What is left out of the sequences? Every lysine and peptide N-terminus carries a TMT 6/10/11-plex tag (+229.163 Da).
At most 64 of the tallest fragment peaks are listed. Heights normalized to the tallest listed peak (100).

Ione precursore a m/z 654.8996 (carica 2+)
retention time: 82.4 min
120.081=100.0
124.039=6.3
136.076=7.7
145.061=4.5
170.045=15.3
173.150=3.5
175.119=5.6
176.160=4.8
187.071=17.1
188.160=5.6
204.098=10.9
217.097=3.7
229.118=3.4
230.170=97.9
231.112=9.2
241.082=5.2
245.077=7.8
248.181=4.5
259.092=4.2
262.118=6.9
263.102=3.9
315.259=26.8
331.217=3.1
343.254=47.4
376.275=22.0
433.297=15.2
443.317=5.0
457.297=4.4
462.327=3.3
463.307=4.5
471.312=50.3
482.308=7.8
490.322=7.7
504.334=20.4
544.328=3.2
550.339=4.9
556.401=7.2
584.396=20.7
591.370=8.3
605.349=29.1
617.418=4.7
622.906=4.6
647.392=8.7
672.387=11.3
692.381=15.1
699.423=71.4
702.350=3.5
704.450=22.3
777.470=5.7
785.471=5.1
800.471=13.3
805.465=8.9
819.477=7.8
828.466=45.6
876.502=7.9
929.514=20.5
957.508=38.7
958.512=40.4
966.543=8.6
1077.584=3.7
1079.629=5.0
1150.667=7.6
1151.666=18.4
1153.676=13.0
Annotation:
120.081	imm F
230.170	cleaved tag
343.254	b1
605.349	b3
315.259	a1
704.450	y5
376.275	y1
504.334	y3
433.297	y2
692.381	b4
805.465	b5
966.543	y7
876.502	b6
819.477	y6
490.322	b2
777.470	a5
617.418	y4
462.327	a2
Likeliest peptide: LFDSIAGK (prob. 0.99)
Formula: C55[13C]8H103N11[15N]2O16
Explained intensity: 45%
Bond coverage: 7 of 7
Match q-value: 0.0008
Source protein: Calpain-A (CalpA, Q11002)
Residues the ladder does not order: none

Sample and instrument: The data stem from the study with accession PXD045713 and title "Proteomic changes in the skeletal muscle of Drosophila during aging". Sampled organism(s): Drosophila melanogaster. Sample conditions: run type: fraction series; strain: w1118; material: thorax (skeletal muscle), male; mixed conditions: age 1 week and 8 weeks; fraction: 8. The protease here was trypsin. How were the spectra acquired? On Orbitrap Fusion, using HCD.